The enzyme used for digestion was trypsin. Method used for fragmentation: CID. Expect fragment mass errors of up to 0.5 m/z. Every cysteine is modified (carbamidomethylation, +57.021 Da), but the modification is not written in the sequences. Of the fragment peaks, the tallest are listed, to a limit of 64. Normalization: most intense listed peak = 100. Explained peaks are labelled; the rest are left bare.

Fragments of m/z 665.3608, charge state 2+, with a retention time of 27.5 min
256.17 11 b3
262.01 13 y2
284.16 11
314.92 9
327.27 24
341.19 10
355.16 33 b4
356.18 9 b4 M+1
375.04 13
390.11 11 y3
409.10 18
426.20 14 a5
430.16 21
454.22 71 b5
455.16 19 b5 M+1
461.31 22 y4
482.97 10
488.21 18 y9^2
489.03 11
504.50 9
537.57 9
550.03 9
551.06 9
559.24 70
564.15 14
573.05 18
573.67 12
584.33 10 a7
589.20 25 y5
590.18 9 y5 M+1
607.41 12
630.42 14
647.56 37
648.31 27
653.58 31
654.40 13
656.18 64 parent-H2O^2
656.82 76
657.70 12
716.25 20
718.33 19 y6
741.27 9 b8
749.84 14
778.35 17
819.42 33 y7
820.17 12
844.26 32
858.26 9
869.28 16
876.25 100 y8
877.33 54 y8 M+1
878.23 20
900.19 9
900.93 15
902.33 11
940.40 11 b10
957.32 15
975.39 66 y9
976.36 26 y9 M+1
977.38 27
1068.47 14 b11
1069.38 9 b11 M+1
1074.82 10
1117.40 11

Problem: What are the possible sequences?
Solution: LAAVVGTEQAQSR
Certainty: 99%

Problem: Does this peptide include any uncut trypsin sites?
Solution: No, none.